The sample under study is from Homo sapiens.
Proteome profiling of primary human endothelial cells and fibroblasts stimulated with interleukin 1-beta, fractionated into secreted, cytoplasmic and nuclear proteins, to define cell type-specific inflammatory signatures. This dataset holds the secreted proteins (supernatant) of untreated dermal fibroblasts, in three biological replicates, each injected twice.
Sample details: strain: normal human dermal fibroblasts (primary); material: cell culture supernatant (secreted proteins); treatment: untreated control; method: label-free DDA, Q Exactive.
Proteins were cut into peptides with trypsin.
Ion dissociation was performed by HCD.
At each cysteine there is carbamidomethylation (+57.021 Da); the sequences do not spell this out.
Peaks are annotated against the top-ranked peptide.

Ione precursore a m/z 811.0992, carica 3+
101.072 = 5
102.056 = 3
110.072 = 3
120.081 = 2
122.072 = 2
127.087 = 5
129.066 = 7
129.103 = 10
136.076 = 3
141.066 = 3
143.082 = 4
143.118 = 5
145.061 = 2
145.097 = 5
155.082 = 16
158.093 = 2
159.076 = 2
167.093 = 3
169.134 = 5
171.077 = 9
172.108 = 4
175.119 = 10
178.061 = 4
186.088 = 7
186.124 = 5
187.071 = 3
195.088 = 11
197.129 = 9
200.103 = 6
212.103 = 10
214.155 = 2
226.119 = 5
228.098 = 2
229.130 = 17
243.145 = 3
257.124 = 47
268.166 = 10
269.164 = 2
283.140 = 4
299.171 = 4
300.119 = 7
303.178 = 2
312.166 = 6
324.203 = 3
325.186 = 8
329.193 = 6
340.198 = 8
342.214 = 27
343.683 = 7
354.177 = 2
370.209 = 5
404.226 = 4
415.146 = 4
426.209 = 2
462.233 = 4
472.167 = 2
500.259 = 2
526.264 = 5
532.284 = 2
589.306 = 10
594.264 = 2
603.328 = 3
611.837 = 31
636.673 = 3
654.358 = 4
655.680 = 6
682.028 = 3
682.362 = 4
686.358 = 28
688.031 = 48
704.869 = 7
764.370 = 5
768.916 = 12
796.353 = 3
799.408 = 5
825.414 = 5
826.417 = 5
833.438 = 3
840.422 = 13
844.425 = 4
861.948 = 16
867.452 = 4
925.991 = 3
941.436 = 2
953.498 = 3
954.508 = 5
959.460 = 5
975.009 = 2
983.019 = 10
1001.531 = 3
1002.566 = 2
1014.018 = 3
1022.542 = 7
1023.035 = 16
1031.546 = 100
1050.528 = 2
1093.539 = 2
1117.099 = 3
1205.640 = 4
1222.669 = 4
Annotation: 175.119 -> y1, 329.193 -> y3, 500.259 -> y5, 799.408 -> y8, 1222.669 -> y12, 611.837 -> y12²⁺, 704.869 -> y14²⁺, 768.916 -> y15²⁺, 833.438 -> y16²⁺, 861.948 -> y17²⁺, 925.991 -> y18²⁺, 954.508 -> y19²⁺, 983.019 -> y20²⁺, 1031.546 -> y21²⁺, 129.066 -> b2, 200.103 -> b3, 257.124 -> b4, 370.209 -> b5, 158.093 -> y1-NH3, 312.166 -> y3-NH3, 426.209 -> y4-NH3, 1205.640 -> y12-NH3, 603.328 -> y12-NH3²⁺, 1022.542 -> y21-H2O²⁺, 1023.035 -> y21-NH3²⁺, 532.284 -> b13-NH3²⁺, 101.072 -> a2, 172.108 -> a3, 229.130 -> a4, 342.214 -> a5, 127.087 -> int PG-CO, 143.082 -> int AA, 155.082 -> int PG, 159.076 -> int GE-CO, 186.124 -> int GK, 187.071 -> int GE, 212.103 -> int NP, 243.145 -> int GGK, 268.166 -> int GIP, 325.186 -> int GIPG, 340.198 -> int PGGK, 526.264 -> int PGGKGE, 102.056 -> E immonium
Ranked matches:
- GAAGIPGGKGEKGEPGLRGEIGNPGR: high
Modified residues: none | Theoretical neutral mass: 2430.2728 Da | Error: +1.2 ppm | Protein: Collagen alpha-2(I) chain (COL1A2, P08123) | Position in protein: 646-671 | Measured neutral mass: 2430.276 Da | Stretches of unproven order: G1-A2, G13-E14, P15-R18, G19-I21, G22-N23, P24-G25